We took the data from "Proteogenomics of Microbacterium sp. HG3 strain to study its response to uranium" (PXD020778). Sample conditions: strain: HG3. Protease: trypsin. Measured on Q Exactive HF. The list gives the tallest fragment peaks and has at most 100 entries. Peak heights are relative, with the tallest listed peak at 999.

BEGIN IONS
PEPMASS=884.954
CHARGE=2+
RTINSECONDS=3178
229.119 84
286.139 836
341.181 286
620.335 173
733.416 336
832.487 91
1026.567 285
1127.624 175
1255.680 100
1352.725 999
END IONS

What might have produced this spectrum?
- IDGMPGATGHVLSTSLGR, firm, 99%

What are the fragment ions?
620.335 y6
733.416 y7
832.487 y8
1026.567 y10
1127.624 y11
1255.680 y13
1352.725 y14
229.119 b2
286.139 b3

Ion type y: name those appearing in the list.
y6, y7, y8, y10, y11, y13 and y14.

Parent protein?
DUF4191 domain-containing protein (PWF71_07630, A0AAJ5VE38, Microbacterium maritypicum), residues 93 to 110; it is shared, with other genes numbering 1.

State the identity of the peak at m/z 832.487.
The annotation at m/z 832.487 is y8, which stands for the last 8 residues (VLSTSLGR), charge 1+.

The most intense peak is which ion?
m/z 1352.725 = y14; the last 14 residues (PGATGHVLSTSLGR), charge 1+.